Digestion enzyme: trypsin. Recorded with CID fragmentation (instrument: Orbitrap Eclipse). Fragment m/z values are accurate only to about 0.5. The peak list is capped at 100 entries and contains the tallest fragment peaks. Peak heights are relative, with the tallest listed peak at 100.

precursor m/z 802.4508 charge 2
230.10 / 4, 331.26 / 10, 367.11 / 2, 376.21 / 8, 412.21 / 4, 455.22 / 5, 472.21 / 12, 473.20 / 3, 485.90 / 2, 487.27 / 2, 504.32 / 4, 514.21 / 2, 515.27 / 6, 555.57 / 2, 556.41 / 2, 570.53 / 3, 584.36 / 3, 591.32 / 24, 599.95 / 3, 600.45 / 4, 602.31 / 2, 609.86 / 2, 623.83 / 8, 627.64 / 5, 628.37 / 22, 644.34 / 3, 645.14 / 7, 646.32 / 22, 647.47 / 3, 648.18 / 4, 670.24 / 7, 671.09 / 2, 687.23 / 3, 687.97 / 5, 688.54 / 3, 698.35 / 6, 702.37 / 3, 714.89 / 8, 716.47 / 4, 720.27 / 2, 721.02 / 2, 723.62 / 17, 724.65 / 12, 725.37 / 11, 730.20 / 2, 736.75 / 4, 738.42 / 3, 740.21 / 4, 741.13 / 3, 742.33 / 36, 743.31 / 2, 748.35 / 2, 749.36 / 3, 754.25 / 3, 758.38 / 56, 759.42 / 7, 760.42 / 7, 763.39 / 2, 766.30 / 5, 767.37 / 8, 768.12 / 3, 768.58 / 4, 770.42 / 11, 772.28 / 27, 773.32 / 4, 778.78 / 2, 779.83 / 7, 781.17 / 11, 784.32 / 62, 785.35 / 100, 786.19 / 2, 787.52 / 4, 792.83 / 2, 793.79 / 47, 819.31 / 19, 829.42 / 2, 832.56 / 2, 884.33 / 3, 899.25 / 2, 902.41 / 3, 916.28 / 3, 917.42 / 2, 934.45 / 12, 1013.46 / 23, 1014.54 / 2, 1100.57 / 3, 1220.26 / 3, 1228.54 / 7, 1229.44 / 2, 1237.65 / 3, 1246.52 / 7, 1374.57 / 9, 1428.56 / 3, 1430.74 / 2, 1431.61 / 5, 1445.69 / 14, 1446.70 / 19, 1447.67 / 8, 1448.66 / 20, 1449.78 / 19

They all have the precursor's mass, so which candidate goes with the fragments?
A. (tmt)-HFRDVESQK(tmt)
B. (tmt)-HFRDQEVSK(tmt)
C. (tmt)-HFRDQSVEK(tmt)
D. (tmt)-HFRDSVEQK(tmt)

A fits best.

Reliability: 0.99
What each peak is: 367.11 b1, 376.21 y1, 487.27 y2-NH3, 504.32 y2, 514.21 b2, 591.32 y3, 670.24 b3, 671.09 b3 M+1, 702.37 y4-H2O, 720.27 y4, 767.37 b4-H2O, 785.35 b4, 786.19 b4 M+1, 793.79 precursor-H2O²⁺, 819.31 y5, 934.45 y6, 1013.46 b6, 1014.54 b6 M+1, 1100.57 b7, 1228.54 b8, 1229.44 b8 M+1, 1237.65 y8